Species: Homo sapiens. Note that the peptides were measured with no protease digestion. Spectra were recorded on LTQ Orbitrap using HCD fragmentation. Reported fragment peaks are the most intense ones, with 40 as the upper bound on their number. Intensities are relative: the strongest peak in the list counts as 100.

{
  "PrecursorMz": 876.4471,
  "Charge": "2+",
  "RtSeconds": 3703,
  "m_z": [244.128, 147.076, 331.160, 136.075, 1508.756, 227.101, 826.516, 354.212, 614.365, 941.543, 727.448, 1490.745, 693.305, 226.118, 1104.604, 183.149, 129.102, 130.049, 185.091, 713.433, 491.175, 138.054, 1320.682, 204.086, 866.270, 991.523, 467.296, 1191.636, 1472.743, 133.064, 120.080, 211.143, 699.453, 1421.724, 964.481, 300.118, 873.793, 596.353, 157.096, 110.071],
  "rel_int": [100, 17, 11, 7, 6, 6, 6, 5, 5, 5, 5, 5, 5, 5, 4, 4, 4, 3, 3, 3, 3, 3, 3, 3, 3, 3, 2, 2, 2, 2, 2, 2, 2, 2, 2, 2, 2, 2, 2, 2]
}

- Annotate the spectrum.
  147.076 y1 +Q | 244.128 y2 +P | 331.160 y3 +S | 211.143 b2 +IP | 467.296 b4 +QK | 614.365 b5 +F | 727.448 b6 +I | 826.516 b7 +V | 941.543 b8 +D | 1104.604 b9 +Y | 1191.636 b10 +S | 1320.682 b11 +E | 1421.724 b12 +T | 1508.756 b13 +S | 130.049 y1-NH3 | 226.118 y2-H2O | 227.101 y2-NH3 | 596.353 b5-H2O | 1490.745 b13-H2O | 183.149 a2 | 699.453 a6 | 157.096 internal SP-CO | 185.091 internal SP | 354.212 internal PQK | 713.433 internal PQKFIV | 120.080 immonium F | 136.075 immonium Y

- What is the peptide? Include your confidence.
  #1 IPQKFIVDYSETSPQ	99%

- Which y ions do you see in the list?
  y1, y2 and y3.

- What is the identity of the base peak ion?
  m/z 244.128 is y2: the last 2 residues (PQ), charge 1+.

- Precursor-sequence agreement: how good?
  Compared with the calculated m/z (876.4462), the error amounts to +1.1 ppm.